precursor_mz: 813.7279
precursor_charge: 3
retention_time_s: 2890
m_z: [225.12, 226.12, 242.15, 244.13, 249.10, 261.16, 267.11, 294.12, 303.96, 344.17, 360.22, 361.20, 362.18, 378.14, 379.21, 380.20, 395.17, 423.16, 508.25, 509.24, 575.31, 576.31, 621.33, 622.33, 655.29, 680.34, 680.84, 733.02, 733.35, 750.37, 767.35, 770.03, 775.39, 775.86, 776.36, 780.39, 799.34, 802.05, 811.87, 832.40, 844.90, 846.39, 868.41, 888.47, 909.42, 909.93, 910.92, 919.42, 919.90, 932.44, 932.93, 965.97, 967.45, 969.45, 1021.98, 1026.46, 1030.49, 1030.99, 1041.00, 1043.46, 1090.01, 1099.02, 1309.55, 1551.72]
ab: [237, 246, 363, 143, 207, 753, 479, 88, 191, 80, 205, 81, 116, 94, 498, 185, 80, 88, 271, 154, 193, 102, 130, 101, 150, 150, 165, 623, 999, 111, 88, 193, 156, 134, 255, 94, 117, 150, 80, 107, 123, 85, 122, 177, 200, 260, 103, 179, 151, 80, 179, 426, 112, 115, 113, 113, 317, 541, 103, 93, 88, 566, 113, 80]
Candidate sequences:
1) IQHELEEAEERADIAESQVNK as its M+1 isotope (very likely)
Mods: none
Elemental formula: C101H164N30O40
Calculated monoisotopic mass: 2437.1721 Da
Share of listed intensity explained: 74%
Backbone bonds with an ion: 12 of 20
Neutral mass: 2438.162 Da (M+1 peak)
Residues whose order the peaks leave open: I1-Q2, A8-E9, E10-D13, A15-E16, S17-Q18, N20-K21
Labelled peaks:
- b2-NH3, 225.12
- b2, 242.15
- y2-NH3, 244.13
- internal HE-H2O, 249.10
- y2, 261.16
- internal HE, 267.11
- y6-NH3^2+, 344.17
- y3, 360.22
- b3-H2O, 361.20
- b3-NH3, 362.18
- b3, 379.21
- internal QHE, 395.17
- b4, 508.25
- y5, 575.31
- b5, 621.33
- y12^2+, 680.34
- y12^2+ M+1, 680.84
- y19^3+, 733.02
- b6-NH3, 733.35
- b6, 750.37
- b13-NH3^2+, 767.35
- y7, 775.39
- b13^2+, 775.86
- b13^2+ M+1, 776.36
- y14^2+, 780.39
- b14^2+, 832.40
- y15^2+, 844.90
- y8, 888.47
- y16^2+, 909.42
- y16^2+ M+1, 909.93
- b16^2+, 932.44
- y17^2+, 965.97
- b17-NH3^2+, 967.45
- y18-NH3^2+, 1021.98
- y18^2+, 1030.49
- b18-H2O^2+, 1030.99
- y19-H2O^2+, 1090.01
- y19^2+, 1099.02

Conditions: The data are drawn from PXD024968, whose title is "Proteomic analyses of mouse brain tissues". Sample species: Mus musculus. Cleavage enzyme: trypsin. Fragmentation was carried out by HCD, with Q Exactive HF as the instrument.